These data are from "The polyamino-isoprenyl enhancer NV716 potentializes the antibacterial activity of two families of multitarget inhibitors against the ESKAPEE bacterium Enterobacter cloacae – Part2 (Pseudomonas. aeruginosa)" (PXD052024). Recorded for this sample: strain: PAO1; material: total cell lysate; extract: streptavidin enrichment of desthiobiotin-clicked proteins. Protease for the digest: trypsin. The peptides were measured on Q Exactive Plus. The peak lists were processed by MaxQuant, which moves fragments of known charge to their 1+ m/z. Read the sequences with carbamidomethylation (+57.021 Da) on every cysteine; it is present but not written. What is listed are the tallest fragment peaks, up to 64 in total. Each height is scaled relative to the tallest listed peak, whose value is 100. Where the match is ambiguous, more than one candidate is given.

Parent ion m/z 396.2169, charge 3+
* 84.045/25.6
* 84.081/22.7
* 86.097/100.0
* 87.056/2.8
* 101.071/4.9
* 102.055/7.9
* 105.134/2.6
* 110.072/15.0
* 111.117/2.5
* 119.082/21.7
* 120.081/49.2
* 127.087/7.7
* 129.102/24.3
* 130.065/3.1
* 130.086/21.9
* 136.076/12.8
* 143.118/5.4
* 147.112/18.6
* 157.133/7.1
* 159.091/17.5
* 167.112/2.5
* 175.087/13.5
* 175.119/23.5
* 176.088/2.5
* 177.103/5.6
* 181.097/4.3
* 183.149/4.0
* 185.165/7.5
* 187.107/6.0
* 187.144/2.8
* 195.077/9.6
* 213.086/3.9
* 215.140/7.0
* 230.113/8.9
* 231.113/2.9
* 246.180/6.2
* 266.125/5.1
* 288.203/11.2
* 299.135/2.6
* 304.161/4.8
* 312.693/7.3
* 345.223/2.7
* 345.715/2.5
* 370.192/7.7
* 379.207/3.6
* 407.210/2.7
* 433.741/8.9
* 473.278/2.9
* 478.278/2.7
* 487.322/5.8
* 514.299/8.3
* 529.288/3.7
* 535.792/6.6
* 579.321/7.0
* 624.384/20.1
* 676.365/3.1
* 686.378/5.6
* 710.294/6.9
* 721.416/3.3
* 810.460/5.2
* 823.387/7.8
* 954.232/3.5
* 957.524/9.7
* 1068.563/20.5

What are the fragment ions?
84.045	Q-NH3 immonium
84.081	K-NH3 immonium
86.097	L/I immonium
101.071	Q immonium
110.072	H immonium
120.081	F immonium
129.102	y1-H2O+
130.086	y1-NH3+
147.112	y1+
159.091	W immonium
213.086	b2-NH3+
230.113	b2+
246.180	y2+
266.125	internal HQ
312.693	y5++
379.207	internal HQL
478.278	internal HQLV
487.322	y4+
624.384	y5+
810.460	y6+
957.524	y7+
1068.563	y8-NH3+

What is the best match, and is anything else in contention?
  TQFWHQLVK, probability 99%

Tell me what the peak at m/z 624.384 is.
m/z 624.384 is identified as y5+, representing the last 5 residues (HQLVK), charge 1+.

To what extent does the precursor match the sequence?
The expected m/z is 396.2171, making the error -0.5 ppm.

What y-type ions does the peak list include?
y1, y2, y4, y5, y6 and y7.

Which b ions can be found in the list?
b2.